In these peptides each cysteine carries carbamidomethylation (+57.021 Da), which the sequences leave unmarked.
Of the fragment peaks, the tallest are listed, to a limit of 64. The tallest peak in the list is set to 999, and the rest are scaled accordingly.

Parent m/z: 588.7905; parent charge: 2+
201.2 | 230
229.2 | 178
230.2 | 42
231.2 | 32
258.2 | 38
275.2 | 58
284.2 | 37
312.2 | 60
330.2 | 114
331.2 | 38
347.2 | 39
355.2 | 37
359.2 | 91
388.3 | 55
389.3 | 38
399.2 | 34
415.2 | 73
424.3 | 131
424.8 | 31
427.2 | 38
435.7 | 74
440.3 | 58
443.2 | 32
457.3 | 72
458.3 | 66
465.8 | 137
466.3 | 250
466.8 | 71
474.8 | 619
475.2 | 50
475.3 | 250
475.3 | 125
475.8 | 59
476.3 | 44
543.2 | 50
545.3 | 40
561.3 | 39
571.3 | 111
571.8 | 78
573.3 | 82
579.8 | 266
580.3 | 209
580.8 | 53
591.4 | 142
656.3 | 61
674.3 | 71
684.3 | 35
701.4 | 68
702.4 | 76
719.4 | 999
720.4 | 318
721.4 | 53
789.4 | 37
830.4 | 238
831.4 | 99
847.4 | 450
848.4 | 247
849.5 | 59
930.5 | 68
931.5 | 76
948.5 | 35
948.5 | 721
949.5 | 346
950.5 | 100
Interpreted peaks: y6 = 719.4, y8 = 948.5, y8++ = 474.8, y7 = 847.4, y8 M+1 = 949.5, y6 M+1 = 720.4, precursor-H2O++ = 579.8, y4 = 475.3, y7 M+1 = 848.4, y7-NH3 = 830.4, a2 = 201.2, b2 = 229.2, y8-H2O++ = 465.8, y7++ = 424.3, b3 = 330.2, y7-NH3 M+1 = 831.4, y5-NH3 = 573.3, y8-NH3 = 931.5, y4-H2O = 457.3, a6 = 674.3, y8-H2O = 930.5, y6-H2O = 701.4, b3-H2O = 312.2, b4-H2O = 440.3, y2 = 275.2, y3 = 388.3, y2-NH3 = 258.2, b7 = 789.4, b6-H2O = 684.3
Hits:
- DITQEDSLQK	confident, 99%
Modified residues: none
Chemical formula: C48H81N13O21
Monoisotopic mass: 1175.5670 Da
Explained intensity: 72%
Bonds covered: 6 of 9
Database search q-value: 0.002
Protein: GTP-binding protein YPT52 (YPT52, P36018)
Precursor neutral mass: 1175.566 Da
Peptide ends: one end was not made by the enzyme
Residues the ladder does not order: D1-I2, E5-D6, Q9-K10

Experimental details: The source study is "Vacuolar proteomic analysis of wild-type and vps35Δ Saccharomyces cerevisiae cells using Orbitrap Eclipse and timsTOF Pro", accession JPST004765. Sample species: Saccharomyces cerevisiae. Sample conditions: strain: BY4741; material: isolated vacuoles; genotype: vps35 deletion; time: stationary phase. Enzyme used for proteolysis: trypsin. Expect fragment mass errors of up to 0.5 m/z.